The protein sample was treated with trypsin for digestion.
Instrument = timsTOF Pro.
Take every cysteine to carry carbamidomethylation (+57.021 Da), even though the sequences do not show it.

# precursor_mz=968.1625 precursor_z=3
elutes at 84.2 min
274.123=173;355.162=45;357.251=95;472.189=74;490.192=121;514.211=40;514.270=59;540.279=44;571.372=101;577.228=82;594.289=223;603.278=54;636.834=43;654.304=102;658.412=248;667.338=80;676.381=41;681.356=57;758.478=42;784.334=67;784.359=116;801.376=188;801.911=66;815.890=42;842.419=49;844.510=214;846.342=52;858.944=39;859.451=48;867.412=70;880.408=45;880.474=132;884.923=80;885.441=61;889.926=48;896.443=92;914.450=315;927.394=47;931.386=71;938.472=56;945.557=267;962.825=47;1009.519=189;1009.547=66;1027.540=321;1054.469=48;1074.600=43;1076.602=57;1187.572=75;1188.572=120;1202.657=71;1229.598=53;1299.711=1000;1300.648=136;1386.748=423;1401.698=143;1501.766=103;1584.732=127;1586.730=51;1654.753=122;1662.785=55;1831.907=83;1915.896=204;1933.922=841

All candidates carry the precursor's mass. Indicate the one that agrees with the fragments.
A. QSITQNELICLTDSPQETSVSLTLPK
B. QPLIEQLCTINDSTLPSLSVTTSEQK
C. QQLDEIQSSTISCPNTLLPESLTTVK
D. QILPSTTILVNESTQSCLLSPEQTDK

QSITQNELICLTDSPQETSVSLTLPK, labeled A.

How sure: very strong, 99%
Labelled peaks: 274.123 is internal IC | 355.162 is internal PQE | 357.251 is y3 | 490.192 is internal CLTD | 540.279 is b5-H2O | 571.372 is y5 | 658.412 is y6 | 801.376 is b7 | 801.911 is y15 2+ | 844.510 is y8 | 896.443 is b8-H2O | 914.450 is b8 | 938.472 is y17 2+ | 945.557 is y9 | 1009.519 is b9-H2O | 1027.540 is b9 | 1074.600 is y10 | 1187.572 is b10 | 1202.657 is y11 | 1299.711 is y12 | 1300.648 is b11 | 1386.748 is y13 | 1401.698 is b12 | 1501.766 is y14 | 1586.730 is b14-NH3